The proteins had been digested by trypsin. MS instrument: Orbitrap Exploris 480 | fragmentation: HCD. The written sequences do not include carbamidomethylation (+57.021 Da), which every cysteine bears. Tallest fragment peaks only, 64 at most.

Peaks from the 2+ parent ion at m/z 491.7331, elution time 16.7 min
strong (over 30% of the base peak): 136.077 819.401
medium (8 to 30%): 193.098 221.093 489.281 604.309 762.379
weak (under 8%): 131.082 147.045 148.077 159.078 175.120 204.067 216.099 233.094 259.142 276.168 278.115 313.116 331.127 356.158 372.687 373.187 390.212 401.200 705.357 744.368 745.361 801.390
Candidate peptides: {"YGGTDVNTR": 0.99}
Mods: none | Precursor mass error: +0.1 ppm | Backbone bonds with an ion: 8 of 8 | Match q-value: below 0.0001 | Observed mass: 981.452 Da | Stretches of unproven order: none
Ions assigned:
mz,ion
136.077,immonium Y
819.401,y8
762.379,y7
489.281,y4
604.309,y5
221.093,b2
193.098,a2
390.212,y3
801.390,y8-H2O
705.357,y6
175.120,y1
278.115,b3
373.187,y3-NH3
372.687,y7-H2O++
276.168,y2
744.368,y7-H2O
401.200,y8-H2O++
131.082,internal GT-CO
216.099,internal NT
259.142,y2-NH3
159.078,internal GT
331.127,internal GGTD